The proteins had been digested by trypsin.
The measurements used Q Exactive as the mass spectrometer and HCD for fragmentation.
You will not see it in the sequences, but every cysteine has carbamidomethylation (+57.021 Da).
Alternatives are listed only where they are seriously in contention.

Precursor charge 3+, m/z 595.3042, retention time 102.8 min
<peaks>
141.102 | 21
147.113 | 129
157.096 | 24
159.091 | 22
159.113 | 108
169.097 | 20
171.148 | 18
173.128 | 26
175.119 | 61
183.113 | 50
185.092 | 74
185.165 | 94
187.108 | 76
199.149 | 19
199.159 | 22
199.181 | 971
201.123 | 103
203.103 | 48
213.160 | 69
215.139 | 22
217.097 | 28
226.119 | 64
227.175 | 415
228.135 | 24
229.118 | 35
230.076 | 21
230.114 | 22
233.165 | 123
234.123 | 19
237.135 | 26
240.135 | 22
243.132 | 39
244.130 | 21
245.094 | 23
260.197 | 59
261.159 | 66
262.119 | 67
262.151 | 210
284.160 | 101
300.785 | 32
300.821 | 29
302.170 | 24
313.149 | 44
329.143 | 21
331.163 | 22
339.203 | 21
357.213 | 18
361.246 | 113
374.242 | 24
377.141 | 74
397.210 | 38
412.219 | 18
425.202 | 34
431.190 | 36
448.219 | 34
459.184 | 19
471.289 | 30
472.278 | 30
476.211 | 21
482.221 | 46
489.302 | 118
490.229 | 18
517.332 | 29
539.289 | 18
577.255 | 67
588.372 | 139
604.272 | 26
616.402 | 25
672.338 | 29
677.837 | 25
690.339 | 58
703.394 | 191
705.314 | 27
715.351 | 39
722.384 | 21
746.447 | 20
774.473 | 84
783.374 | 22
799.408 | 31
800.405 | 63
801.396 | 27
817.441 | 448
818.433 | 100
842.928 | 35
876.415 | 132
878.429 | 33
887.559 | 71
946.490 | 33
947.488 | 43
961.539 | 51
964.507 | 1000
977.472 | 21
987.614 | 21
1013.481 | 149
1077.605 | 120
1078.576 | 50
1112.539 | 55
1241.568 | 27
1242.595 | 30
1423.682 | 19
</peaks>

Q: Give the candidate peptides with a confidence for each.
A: VSGSVLEVHWIAEDSR (98%)

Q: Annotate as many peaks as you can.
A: y1+ (175.119), y2+ (262.151), y5+ (577.255), y6+ (690.339), y7+ (876.415), y8+ (1013.481), y9+ (1112.539), y10+ (1241.568), y11++ (677.837), y14++ (799.408), y15++ (842.928), b2+ (187.108), b3+ (244.130), b4+ (331.163), y6-H2O+ (672.338), b2-H2O+ (169.097), b3-H2O+ (226.119), b4-H2O+ (313.149), b5-H2O+ (412.219), a2+ (159.113), immonium W (159.091)
Likely also present: LLFNDVQTLK, charge 2, m/z 595.84; its peaks: y1+ (147.113), b2+ (227.175), y2+ (260.197), y3+ (361.246), b3+ (374.242), y4+ (489.302), y5+ (588.372), y6+ (703.394), y7+ (817.441), y8+ (964.507)